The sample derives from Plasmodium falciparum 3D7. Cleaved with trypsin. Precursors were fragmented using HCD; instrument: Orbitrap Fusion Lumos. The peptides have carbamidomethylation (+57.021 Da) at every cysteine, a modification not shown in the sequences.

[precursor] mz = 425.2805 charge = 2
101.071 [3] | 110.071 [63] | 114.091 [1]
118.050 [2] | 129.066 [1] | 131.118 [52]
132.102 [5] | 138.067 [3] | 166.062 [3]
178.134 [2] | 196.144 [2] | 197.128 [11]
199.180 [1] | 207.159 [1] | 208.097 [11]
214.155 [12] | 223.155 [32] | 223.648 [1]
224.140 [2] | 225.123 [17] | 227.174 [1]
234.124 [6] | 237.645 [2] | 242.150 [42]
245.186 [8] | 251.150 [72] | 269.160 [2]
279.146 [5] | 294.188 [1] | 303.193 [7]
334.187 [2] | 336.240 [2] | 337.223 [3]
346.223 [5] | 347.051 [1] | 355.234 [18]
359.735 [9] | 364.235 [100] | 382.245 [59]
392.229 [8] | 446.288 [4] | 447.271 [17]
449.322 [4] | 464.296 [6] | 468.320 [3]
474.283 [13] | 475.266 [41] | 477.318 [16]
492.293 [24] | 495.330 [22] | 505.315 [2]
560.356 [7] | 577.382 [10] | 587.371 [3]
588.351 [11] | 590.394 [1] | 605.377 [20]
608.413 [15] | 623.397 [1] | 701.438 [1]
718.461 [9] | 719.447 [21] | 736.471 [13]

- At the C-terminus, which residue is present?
  L/I, that is, leucine or isoleucine.

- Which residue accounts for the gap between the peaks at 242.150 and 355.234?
  It works out to 113.084, which fits leucine or isoleucine (L/I) (residue mass 113.084).

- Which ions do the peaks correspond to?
  imm Q (101.071), imm H (110.071), y1-18 (114.091), y1 (132.102), a2 (214.155), internal-LH-28 (223.155), b2-18 (224.140), b2-17 (225.123), y2-18 (227.174), b2 (242.150), y2 (245.186), internal-LH (251.150), b5-18(2+) (294.188), b5(2+) (303.193), b3-18 (337.223), b3 (355.234), b6(2+) (359.735), y3-18 (364.235), y3 (382.245), b4 (468.320), y4-18 (477.318), internal-QILH (492.293), y4 (495.330), a5 (577.382), b5-18 (587.371), b5-17 (588.351), b5 (605.377), y5 (608.413), b6-17 (701.438), b6 (718.461), y6-17 (719.447), y6 (736.471)

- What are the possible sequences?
  IQILHIL, probability 0.98

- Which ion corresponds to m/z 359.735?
  The peak at m/z 359.735 is the ion b6(2+), which here means the first 6 residues (IQILHI), charge 2+.